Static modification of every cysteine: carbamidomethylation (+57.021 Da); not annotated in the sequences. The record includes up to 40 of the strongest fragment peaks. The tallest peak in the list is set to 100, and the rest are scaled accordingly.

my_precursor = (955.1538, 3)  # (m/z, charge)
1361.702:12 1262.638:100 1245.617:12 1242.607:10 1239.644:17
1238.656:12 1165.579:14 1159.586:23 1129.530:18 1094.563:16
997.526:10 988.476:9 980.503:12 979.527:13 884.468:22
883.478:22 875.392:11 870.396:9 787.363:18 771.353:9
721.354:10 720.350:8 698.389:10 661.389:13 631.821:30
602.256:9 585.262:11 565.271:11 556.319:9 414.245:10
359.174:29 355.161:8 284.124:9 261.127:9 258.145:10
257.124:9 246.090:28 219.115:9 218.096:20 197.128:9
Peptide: NMISGAAQADVALLM(ox)VPADGNFTTAIQK, fairly high, 90%
Molecular formula: C123H203N33O41S2 | Theoretical neutral mass: 2862.4256 Da | Bond coverage: 9 of 27 | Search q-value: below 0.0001 | Measured neutral mass: 2862.440 Da
Assigned peaks:
1361.702:12(y13) 1262.638:100(y12) 1245.617:12(y12-NH3) 1242.607:10(b13) 1239.644:17(?)
1238.656:12(?) 1165.579:14(y11) 1159.586:23(?) 1129.530:18(b12) 1094.563:16(?)
997.526:10(?) 988.476:9(?) 980.503:12(?) 979.527:13(y9) 884.468:22(?)
883.478:22(?) 875.392:11(?) 870.396:9(?) 787.363:18(?) 771.353:9(?)
721.354:10(?) 720.350:8(?) 698.389:10(?) 661.389:13(y6) 631.821:30(y12++)
602.256:9(internal PADGNF) 585.262:11(?) 565.271:11(?) 556.319:9(?) 414.245:10(?)
359.174:29(b3) 355.161:8(?) 284.124:9(internal PAD) 261.127:9(internal LM(ox)) 258.145:10(y2-NH3)
257.124:9(?) 246.090:28(b2) 219.115:9(?) 218.096:20(a2) 197.128:9(internal VP)

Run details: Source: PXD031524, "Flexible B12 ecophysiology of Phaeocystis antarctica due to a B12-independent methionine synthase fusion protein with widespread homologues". The sample comes from Phaeocystis antarctica. enzyme=trypsin. Recorded on Q Exactive.